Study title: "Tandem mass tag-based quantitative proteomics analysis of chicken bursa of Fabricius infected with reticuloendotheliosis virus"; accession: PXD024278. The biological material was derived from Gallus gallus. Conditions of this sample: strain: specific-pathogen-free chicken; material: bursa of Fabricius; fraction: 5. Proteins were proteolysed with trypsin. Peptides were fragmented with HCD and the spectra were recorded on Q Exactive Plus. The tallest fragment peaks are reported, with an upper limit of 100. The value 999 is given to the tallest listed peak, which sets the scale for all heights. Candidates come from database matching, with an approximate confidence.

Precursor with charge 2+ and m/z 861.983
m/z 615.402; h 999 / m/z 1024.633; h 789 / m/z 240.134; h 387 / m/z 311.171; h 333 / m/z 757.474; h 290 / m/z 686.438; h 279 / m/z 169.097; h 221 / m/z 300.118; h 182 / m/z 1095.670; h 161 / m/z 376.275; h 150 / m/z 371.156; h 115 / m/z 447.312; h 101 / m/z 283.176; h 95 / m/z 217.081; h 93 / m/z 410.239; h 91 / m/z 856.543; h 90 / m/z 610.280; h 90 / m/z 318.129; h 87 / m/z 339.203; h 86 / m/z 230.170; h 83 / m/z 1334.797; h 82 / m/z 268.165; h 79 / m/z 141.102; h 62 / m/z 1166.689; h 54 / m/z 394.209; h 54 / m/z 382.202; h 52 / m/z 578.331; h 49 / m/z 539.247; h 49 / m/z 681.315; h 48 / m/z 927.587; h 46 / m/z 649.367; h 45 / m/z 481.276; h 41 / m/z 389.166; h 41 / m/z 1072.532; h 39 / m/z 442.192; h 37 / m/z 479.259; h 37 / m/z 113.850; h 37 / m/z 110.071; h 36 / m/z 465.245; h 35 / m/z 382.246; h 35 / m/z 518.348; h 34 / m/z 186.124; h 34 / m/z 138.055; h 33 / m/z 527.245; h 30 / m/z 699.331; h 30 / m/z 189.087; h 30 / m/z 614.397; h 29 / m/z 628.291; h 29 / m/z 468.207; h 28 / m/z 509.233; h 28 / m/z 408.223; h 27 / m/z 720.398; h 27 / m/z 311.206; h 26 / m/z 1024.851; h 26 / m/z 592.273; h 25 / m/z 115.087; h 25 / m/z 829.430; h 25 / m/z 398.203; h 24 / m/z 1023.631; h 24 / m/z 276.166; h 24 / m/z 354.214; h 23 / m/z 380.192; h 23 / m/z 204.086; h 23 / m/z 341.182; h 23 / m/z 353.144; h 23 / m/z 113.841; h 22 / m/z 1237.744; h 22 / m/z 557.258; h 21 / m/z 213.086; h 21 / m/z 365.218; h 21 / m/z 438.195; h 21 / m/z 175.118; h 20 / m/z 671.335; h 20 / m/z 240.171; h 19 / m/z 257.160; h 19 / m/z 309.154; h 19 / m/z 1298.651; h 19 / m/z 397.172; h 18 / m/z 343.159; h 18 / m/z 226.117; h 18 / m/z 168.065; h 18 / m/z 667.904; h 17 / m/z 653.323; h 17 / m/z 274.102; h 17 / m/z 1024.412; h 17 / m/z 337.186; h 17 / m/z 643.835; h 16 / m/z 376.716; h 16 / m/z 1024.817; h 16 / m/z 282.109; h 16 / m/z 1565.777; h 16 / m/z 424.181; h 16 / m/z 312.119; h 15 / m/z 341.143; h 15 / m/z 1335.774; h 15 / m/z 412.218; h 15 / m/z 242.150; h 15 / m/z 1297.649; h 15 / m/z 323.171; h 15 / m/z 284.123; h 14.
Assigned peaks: 376.275: y1+ | 447.312: y2+ | 518.348: y3+ | 615.402: y4+ | 686.438: y5+ | 757.474: y6+ | 856.543: y7+ | 927.587: y8+ | 1024.633: y9+ | 1095.670: y10+ | 1237.744: y12+ | 1334.797: y13+ | 667.904: y13++ | 217.081: b2+ | 318.129: b3+ | 389.166: b4+ | 557.258: b6+ | 628.291: b7+ | 699.331: b8+ | 300.118: b3-H2O+ | 371.156: b4-H2O+ | 468.207: b5-H2O+ | 539.247: b6-H2O+ | 610.280: b7-H2O+ | 681.315: b8-H2O+ | 189.087: a2+ | 671.335: a8+ | 141.102: AP-CO internal | 169.097: AP internal | 240.134: APA internal | 242.150: AVA internal | 268.165: PAV internal | 311.171: APAA internal | 339.203: APAV internal | 341.182: TAPA internal | 408.223: PAAAP internal | 410.239: PAVAA internal | 479.259: PAAAPA internal | 230.170: cleaved tag
Hits:
1. SETAPAAAPAVAAPAAK[TMT6plex]: firm, 99%
Modified residues: a TMT 6/10/11-plex tag on K17; Calculated mass: 1721.9515 Da; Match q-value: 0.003; Observed mass: 1721.951 Da; Stretches of unproven order: S1-E2